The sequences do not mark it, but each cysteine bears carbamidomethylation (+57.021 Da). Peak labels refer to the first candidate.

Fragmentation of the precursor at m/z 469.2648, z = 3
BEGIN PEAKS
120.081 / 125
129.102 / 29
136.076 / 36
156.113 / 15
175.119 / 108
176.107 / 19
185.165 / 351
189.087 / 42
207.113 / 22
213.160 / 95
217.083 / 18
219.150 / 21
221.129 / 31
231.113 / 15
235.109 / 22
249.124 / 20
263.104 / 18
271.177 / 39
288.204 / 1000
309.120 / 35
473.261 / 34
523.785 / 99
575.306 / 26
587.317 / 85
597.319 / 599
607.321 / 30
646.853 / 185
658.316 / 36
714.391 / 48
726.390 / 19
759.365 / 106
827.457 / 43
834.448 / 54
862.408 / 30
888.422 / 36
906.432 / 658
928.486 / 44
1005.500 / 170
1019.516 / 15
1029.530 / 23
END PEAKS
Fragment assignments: 120.08 imm. F; 175.12 y1+; 185.17 a2+; 213.16 b2+; 221.13 int FT-CO; 231.11 int FT-H2O; 249.12 int FT; 271.18 y2-NH3+; 288.20 y2+; 473.26 y8++; 523.79 y9++; 587.32 y5+; 597.32 y10++; 646.85 y11++; 726.39 y6-NH3+; 928.49 y8-NH3+; 1029.53 y9-NH3+
Ranking:
  IVFTTTRPSDIR (confidence 0.99)
Modified residues: none; Elemental formula: C62H104N18O19; Share of listed intensity explained: 65%; Cleavages seen: 7 of 11; Taxon: Pisum sativum; Order not fixed by the main ion series: T5-R7, P8-D10

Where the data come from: The sample was taken from Lathyrus oleraceus. The sample: material: chloroplast membrane fraction; extract: sucrose gradient membrane fraction, in-gel tryptic digest. Proteolytic enzyme: trypsin. Instrument = Orbitrap Eclipse.